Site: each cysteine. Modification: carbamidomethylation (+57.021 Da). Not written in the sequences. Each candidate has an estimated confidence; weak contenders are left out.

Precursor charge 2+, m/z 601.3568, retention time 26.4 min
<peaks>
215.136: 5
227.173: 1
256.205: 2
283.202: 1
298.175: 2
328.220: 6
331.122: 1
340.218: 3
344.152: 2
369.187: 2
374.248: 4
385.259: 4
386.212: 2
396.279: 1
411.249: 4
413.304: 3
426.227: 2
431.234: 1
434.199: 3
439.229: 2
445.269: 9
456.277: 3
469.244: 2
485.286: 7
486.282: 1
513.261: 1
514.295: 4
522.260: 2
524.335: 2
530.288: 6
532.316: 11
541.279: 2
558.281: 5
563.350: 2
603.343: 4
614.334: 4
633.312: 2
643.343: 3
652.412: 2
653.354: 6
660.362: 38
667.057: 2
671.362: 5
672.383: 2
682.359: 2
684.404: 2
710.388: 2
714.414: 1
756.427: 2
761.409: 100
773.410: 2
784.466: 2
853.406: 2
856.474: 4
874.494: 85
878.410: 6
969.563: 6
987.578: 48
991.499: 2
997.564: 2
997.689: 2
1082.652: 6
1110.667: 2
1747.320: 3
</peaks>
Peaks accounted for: 215.136 b2; 227.173 internal IL; 328.220 b3; 445.269 y5; 485.286 y11-H2O 2+; 514.295 y6-H2O; 524.335 b5-H2O; 603.343 y7; 643.343 y8-NH3; 660.362 y8; 761.409 y9; 856.474 y10-H2O; 874.494 y10; 969.563 y11-H2O; 987.578 y11; 1082.652 y12-H2O
Interpretation: TILITGASAGIGK [very strong, 99%]
PTMs: none; Formula: C53H96N14O17; Precursor mass error: -7.3 ppm; Bond coverage: 6 of 12; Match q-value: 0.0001; From protein: NAD(P)-binding protein (PDIGIT_LOCUS15416, A0A9W4UTS8); Measured neutral mass: 1200.699 Da; Residues the ladder does not order: T1-I2, A7-S8, A9-K13

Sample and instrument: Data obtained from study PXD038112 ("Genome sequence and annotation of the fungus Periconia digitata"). The analysed material came from Periconia digitata. Sample conditions: strain: Y3 (CNCM I-4278); material: mycelium. Protease used: trypsin. MS/MS acquired on timsTOF Pro.